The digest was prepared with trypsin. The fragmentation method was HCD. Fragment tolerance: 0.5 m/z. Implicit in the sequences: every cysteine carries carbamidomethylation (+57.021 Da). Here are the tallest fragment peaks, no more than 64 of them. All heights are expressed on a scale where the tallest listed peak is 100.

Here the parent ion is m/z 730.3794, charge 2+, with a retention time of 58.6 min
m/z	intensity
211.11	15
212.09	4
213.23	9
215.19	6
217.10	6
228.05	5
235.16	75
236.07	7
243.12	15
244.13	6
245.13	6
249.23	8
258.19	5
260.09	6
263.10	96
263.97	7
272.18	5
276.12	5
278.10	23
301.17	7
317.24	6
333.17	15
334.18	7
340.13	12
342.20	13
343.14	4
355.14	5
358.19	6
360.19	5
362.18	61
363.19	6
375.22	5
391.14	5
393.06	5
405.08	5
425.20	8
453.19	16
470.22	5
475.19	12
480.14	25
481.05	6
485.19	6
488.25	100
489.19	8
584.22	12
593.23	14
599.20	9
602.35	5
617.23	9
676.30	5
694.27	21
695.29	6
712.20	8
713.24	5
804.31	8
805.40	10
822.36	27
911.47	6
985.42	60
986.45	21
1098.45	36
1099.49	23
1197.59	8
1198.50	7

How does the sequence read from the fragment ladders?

The precursor is at m/z 730.3794, its charge is 2+, and its neutral mass is 1458.744 Da.

y series | from C-terminus | start H2O + H+ (19.018):
y2 276.12: +257.10 = a mass that would fit A + W, or C(+57.02) + P, or E + K/Q, or R + T
y3 333.17: +57.05 = G
y4 480.14: +146.97 = F
y5 593.23: +113.09 = L/I
y6 694.27: +101.04 = T
y7 822.36: +128.09 = K/Q
y8 985.42: +163.06 = Y
y9 1098.45: +113.03 = L/I
y10 1197.59: +99.14 = V
Last y -> MH+ (whole peptide): 262.16 = a mass that would fit D + F, or D + M(+15.99), or M + M, or V + Y

b series, N-terminal residue first, counted from a proton (1.007):
b2 263.10: +262.09 = a mass that would fit D + F, or D + M(+15.99), or M + M, or V + Y
b3 362.18: +99.08 = V
b4 475.19: +113.01 = L/I

Together the steps give [262.09 Da]VLY(K/Q)TLFG[257.10 Da], with each open stretch written as its mass. L is written for L/I.

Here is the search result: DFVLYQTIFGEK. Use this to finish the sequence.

262.09 Da is DF, whose residues add up to 262.095.
257.10 Da is EK, whose residues add up to 257.138.
Calculated mass 1458.739 Da; observed 1458.744 Da.

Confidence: very high
Marked peaks: 235.16 -> a2, 263.10 -> b2, 276.12 -> y2, 333.17 -> y3, 362.18 -> b3, 363.19 -> b3 13C, 475.19 -> b4, 480.14 -> y4, 481.05 -> y4 13C, 593.23 -> y5, 599.20 -> y10++, 676.30 -> y6-H2O, 694.27 -> y6, 695.29 -> y6 13C, 804.31 -> y7-H2O, 805.40 -> y7-NH3, 822.36 -> y7, 985.42 -> y8, 986.45 -> y8 13C, 1098.45 -> y9, 1099.49 -> y9 13C, 1197.59 -> y10, 1198.50 -> y10 13C